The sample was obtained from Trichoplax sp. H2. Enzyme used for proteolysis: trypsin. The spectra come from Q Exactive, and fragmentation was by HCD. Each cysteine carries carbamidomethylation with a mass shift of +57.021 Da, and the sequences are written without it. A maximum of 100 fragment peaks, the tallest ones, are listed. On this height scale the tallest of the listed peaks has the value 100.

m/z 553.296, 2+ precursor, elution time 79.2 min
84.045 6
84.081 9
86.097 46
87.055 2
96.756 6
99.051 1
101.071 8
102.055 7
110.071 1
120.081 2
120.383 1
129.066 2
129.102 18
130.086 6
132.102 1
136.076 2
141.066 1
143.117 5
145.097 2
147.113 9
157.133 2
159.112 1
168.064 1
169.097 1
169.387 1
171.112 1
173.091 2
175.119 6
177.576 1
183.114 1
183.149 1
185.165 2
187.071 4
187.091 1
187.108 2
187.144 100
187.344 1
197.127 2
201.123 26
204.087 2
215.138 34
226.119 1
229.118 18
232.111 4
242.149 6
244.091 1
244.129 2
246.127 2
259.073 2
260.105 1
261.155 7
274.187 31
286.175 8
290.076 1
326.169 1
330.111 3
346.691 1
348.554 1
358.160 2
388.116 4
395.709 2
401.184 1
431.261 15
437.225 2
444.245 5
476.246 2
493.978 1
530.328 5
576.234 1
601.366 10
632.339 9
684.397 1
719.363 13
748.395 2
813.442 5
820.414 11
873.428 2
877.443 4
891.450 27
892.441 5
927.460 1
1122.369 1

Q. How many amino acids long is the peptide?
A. The peptide has 11 residues.

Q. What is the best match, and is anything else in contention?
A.
  TIATSGVSDVR: 99%

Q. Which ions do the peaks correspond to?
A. 86.097 immonium L/I, 145.097 int(AT-CO), 159.112 int(VS-CO), 169.097 int(VS-H2O), 173.091 int(AT), 175.119 y1, 187.108 int(VS), 187.144 a2, 197.127 b2-H2O, 215.138 b2, 226.119 int(SGV-H2O), 244.129 int(SGV), 274.187 y2, 286.175 b3, 437.225 y9-H2O 2+, 476.246 y4, 632.339 y6, 719.363 y7, 820.414 y8, 891.450 y9
Likely interfering peptide: VEEM[Oxidation]AVGLNK/2 at m/z 553.28, with 147.113 y1, 229.118 b2, 261.155 y2, 358.160 b3, 431.261 y4, 530.328 y5, 576.234 b5, 601.366 y6, 748.395 y7, 877.443 y8